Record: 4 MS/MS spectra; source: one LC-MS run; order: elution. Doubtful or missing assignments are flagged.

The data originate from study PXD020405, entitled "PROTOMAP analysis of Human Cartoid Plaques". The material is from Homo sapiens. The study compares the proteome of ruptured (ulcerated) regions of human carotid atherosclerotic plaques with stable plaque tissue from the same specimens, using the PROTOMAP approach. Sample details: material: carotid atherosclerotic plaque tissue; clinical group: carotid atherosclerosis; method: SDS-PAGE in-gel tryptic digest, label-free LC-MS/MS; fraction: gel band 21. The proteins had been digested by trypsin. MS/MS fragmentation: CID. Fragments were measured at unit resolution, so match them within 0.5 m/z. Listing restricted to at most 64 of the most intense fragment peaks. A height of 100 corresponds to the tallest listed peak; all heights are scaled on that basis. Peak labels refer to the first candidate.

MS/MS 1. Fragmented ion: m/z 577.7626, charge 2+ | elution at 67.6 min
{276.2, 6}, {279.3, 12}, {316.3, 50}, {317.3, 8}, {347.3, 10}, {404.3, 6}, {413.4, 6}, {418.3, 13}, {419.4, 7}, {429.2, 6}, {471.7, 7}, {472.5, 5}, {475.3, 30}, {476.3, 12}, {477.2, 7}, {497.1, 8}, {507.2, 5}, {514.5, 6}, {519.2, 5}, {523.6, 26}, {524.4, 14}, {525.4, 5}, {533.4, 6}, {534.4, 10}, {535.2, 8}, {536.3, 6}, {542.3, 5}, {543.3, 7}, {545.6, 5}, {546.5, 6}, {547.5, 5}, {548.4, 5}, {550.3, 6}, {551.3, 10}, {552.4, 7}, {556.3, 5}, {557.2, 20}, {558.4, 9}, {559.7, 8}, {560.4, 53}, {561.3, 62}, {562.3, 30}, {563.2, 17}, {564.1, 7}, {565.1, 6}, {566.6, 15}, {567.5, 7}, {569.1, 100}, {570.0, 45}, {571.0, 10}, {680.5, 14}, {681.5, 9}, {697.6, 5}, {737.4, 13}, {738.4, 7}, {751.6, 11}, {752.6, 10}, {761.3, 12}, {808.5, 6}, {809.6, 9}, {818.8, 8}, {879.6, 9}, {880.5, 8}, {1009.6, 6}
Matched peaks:
347.3	y3
418.3	y4
680.5	y6
751.6	y7
879.6	y8
404.3	b3
475.3	b4
737.4	b6
808.5	b7
556.3	b5-H2O
569.1	precursor-H2O^2
476.3	b4 isotope
738.4	b6 isotope
Shortlist:
1) [Formyl]-C[Carbamidomethyl]SQAVYAAEK (confidence 85%)
PTMs: formylation on the N-terminus and carbamidomethylation on C1

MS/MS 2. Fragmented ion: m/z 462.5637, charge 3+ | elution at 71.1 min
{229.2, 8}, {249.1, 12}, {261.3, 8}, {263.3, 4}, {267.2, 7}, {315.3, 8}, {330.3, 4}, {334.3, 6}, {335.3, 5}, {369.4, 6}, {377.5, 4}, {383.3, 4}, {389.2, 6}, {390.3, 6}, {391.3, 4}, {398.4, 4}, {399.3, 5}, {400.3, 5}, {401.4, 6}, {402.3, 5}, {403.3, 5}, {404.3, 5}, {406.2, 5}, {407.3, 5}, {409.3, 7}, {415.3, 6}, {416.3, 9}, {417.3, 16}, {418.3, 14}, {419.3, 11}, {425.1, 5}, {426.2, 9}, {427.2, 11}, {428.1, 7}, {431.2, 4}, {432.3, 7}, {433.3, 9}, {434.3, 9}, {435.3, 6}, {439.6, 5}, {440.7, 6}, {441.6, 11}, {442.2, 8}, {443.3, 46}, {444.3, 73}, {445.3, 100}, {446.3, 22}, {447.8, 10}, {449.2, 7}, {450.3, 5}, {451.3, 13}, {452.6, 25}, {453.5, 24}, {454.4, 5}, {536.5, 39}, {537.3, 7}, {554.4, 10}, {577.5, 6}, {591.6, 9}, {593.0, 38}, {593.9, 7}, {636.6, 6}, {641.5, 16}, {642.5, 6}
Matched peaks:
261.3	y2
536.5	y8^2
593.0	y9^2
315.3	b3
591.6	b5
444.3	b4-H2O
445.3	b4-NH3
554.4	b9-H2O^2
446.3	b4-NH3 isotope
Shortlist:
1) NSLFEYQKN[Deamidated]NK (confidence 50%)
2) NSLFEYQKNN[Deamidated]K (confidence 15%)
3) NSLFEYQ[Deamidated]KNNK (confidence 15%)
The fragments leave the site open.

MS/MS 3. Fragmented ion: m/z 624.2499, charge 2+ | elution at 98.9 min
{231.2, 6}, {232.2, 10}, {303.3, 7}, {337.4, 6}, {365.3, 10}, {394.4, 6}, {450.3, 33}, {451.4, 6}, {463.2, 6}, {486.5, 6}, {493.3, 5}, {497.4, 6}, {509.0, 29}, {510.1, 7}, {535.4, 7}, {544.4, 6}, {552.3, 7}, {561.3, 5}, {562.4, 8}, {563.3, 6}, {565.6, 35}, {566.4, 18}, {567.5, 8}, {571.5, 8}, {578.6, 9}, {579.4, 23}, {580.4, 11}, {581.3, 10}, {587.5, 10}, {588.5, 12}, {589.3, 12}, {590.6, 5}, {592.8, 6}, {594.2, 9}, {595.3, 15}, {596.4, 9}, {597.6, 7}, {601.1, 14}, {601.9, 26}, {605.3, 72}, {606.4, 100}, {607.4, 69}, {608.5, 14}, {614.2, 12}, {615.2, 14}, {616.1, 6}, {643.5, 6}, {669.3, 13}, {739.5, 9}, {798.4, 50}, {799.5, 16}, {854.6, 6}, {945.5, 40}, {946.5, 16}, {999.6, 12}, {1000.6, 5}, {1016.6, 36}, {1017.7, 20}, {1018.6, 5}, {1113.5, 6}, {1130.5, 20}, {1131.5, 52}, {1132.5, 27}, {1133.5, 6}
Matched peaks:
232.2	y2
303.3	y3
450.3	y4
579.4	y5
739.5	y6
854.6	y7
231.2	b2
394.4	b3
669.3	b5
798.4	b6
945.5	b7
1016.6	b8
1130.5	b9
561.3	y5-H2O
562.4	y5-NH3
999.6	y8-H2O
1113.5	b9-NH3
615.2	precursor-H2O^2
451.4	y4 isotope
580.4	y5 isotope
799.5	b6 isotope
946.5	b7 isotope
Shortlist:
1) TEYDC[Carbamidomethyl]EFANV (confidence 99%)
PTMs: carbamidomethylation on C5
Peptide ends: one end was not made by the enzyme

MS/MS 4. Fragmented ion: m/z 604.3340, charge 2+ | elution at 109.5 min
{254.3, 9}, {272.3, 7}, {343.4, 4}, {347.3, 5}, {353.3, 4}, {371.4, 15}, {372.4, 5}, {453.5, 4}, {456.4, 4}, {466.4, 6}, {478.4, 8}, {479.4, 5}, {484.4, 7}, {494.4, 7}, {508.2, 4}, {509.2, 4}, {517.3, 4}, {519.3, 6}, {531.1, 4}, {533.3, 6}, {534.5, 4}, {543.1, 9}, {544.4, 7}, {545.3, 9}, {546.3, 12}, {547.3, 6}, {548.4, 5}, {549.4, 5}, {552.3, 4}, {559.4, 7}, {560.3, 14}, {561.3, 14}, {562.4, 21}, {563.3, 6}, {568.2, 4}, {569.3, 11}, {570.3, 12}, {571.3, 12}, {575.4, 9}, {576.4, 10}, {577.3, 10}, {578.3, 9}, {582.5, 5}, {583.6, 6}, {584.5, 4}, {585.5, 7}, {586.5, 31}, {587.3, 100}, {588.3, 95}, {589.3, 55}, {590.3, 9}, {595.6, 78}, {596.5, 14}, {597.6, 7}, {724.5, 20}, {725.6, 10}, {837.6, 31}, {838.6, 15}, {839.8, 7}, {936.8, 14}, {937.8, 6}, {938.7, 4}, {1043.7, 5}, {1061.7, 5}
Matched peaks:
347.3	y3
494.4	y4
724.5	y6
837.6	y7
936.8	y8
272.3	b2
371.4	b3
484.4	b4
1061.7	b9
254.3	b2-H2O
353.3	b3-H2O
466.4	b4-H2O
1043.7	b9-H2O
343.4	a3
456.4	a4
372.4	b3 isotope
725.6	y6 isotope
838.6	y7 isotope
937.8	y8 isotope
Shortlist:
1) [Formyl]-KDVLETFTVK (confidence 75%)